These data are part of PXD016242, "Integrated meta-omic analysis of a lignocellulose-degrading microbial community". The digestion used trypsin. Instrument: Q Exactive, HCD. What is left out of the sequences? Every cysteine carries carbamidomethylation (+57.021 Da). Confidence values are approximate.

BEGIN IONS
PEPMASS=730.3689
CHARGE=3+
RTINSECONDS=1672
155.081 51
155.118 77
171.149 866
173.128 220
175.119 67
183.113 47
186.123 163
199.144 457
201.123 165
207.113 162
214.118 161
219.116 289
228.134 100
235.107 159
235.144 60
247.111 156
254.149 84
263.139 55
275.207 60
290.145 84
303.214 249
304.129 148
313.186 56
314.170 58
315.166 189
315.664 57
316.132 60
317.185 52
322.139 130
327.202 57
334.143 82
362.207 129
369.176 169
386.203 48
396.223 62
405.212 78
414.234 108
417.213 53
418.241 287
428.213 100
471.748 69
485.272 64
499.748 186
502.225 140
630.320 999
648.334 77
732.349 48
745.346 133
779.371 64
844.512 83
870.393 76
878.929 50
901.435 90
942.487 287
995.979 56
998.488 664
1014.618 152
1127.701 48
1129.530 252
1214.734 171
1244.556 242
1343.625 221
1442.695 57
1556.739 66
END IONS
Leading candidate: VVYASINVVDMPGVDPDDRK, almost certain, 99%
Modifications: none
Calculated monoisotopic mass: 2188.0834 Da
Error: +0.7 ppm
Share of listed intensity explained: 76%
Backbone bonds with an ion: 14 of 19
Source protein: GTP-dependent nucleic acid-binding protein EngD (COPRO5265_1291, B5Y9Z6)
Organism: Coprothermobacter proteolyticus
Precursor neutral mass: 2188.085 Da
Order not shown by the fragments: S5-I6, G13-V14, P16-D17, R19-K20
Peak assignments: 303.214 (y(2)); 418.241 (y(3)); 630.320 (y(5)); 315.664 (y(5)(2+)); 745.346 (y(6)); 901.435 (y(8)); 998.488 (y(9)); 499.748 (y(9)(2+)); 1129.530 (y(10)); 1244.556 (y(11)); 1343.625 (y(12)); 1442.695 (y(13)); 1556.739 (y(14)); 878.929 (y(16)(2+)); 995.979 (y(18)(2+)); 199.144 (b(2)); 362.207 (b(3)); 171.149 (a(2)); 155.081 (internal PG); 173.128 (internal SI-CO); 183.113 (internal SI-H2O); 186.123 (internal NV-CO); 201.123 (internal SI); 207.113 (internal YA-CO); 214.118 (internal NV); 228.134 (internal IN); 235.107 (internal YA); 235.144 (internal VY-CO); 254.149 (internal PGV); 263.139 (internal VY); 304.129 (internal YAS-H2O); 313.186 (internal NVV); 314.170 (internal VVD); 315.166 (internal SIN); 322.139 (internal YAS); 327.202 (internal INV); 369.176 (internal PGVD); 386.203 (internal ASIN); 414.234 (internal SINV); 428.213 (internal NVVD)